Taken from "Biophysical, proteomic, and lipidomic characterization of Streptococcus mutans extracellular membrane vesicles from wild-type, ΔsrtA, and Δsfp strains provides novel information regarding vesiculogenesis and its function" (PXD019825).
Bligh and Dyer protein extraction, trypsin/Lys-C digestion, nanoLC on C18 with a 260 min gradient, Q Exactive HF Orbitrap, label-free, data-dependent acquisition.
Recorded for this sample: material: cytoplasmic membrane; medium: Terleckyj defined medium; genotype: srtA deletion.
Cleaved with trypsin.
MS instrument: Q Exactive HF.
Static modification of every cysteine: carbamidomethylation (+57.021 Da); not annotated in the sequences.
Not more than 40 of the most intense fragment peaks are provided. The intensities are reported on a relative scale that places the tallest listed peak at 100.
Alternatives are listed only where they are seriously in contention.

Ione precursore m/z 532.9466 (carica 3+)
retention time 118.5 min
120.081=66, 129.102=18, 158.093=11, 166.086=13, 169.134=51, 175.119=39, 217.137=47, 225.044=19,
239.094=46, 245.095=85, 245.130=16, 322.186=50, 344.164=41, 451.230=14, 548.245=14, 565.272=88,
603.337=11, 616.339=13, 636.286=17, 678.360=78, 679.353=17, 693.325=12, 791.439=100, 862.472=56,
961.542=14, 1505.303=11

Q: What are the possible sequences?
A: IMFPM[Oxidation]VALLNEFR
Match probability: 98%
Not ruled out: none

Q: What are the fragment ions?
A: {"imm. F": 120.08, "y1-NH3": 158.09, "y1": 175.12, "a2": 217.14, "PM[Oxidation] internal": 245.10, "b2": 245.13, "y2": 322.19, "PM[Oxidation]V internal": 344.16, "y3": 451.23, "y4-NH3": 548.25, "y4": 565.27, "b5": 636.29, "y5": 678.36, "y6": 791.44, "y7": 862.47, "y8": 961.54}

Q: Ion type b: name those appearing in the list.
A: b2 and b5.

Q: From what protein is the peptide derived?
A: Phosphoenolpyruvate-protein phosphotransferase (ptsI, P45595), residues 392 to 404.